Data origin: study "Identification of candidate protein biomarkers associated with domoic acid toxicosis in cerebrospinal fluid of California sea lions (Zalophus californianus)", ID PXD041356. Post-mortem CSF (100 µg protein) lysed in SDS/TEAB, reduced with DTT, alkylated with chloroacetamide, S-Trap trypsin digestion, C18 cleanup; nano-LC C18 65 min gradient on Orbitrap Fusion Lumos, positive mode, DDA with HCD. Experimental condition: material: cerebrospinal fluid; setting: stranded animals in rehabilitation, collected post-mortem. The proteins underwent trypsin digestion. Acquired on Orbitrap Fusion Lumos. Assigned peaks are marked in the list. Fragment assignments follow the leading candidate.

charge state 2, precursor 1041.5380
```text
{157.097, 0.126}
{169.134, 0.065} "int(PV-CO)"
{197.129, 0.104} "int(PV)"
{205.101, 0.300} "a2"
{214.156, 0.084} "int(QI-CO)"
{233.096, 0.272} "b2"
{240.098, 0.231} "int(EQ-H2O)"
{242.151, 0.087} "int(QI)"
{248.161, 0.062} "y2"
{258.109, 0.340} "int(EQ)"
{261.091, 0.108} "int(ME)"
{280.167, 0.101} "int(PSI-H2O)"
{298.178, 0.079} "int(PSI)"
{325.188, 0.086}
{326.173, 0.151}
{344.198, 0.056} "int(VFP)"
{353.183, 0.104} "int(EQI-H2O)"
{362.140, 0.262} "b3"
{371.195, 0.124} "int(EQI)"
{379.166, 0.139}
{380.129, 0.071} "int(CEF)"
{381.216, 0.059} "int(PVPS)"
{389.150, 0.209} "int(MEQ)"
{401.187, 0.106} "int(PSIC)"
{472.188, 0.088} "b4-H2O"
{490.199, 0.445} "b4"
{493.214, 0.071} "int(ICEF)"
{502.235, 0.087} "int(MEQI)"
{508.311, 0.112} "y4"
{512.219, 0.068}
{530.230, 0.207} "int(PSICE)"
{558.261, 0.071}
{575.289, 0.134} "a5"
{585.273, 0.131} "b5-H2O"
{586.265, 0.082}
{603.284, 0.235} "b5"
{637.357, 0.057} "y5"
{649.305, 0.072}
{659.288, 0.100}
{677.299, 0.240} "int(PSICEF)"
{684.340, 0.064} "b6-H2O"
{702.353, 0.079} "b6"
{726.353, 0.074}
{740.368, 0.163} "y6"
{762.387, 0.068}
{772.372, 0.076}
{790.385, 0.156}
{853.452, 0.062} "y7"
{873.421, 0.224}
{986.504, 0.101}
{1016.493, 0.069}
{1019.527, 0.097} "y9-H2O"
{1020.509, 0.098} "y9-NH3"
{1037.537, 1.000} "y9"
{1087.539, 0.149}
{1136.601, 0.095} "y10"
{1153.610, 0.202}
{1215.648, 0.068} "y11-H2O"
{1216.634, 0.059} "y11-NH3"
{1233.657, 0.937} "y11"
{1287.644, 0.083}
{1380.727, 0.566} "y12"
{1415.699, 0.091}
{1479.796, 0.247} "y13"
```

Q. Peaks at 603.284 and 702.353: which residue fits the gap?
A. gap=99.069; residue=valine (V); residue mass=99.068

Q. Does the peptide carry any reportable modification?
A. No, none.

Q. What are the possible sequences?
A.
  TMEQIVFPVPSICEFLTK, probability 99%